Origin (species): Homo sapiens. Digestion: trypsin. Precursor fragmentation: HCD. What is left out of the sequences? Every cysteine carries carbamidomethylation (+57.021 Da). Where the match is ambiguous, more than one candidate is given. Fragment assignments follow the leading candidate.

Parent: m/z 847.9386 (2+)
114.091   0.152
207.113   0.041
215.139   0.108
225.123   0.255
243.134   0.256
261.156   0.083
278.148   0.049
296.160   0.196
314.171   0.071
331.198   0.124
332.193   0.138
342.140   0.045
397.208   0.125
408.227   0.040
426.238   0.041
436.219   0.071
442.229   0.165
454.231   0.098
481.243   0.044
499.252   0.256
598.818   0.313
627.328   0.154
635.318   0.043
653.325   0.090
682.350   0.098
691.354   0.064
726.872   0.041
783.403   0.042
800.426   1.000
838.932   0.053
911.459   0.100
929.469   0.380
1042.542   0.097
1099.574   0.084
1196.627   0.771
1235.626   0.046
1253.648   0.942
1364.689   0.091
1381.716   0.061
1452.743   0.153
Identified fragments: [(800.426, "y(8)"), (1253.648, "y(13)"), (1196.627, "y(12)"), (929.469, "y(9)"), (598.818, "y(12)++"), (243.134, "b(2)"), (499.252, "b(5)"), (225.123, "b(2)-H2O"), (296.160, "b(3)-H2O"), (442.229, "b(4)"), (627.328, "y(13)++"), (1452.743, "y(15)"), (114.091, "a(1)"), (332.193, "y(3)"), (397.208, "int. PGLE"), (215.139, "a(2)"), (911.459, "y(9)-H2O"), (682.350, "y(14)-H2O++"), (1364.689, "y(14)-NH3"), (653.325, "b(7)"), (1099.574, "y(11)"), (261.156, "y(2)"), (314.171, "b(3)"), (691.354, "y(14)++"), (1381.716, "y(14)"), (838.932, "precursor-H2O++"), (481.243, "b(5)-H2O"), (635.318, "b(7)-H2O"), (783.403, "y(8)-NH3"), (726.872, "y(15)++")]
ID: [Acetyl]-VTAQGPGLEPSGNIANK [99%]
Modifications: acetylation on the N-terminus
Precursor mass error: -0.5 ppm
Bonds covered: 10 of 16
Protein's organism: Homo sapiens
Order not fixed by the main ion series: V1-T2, P10-I14, N16-K17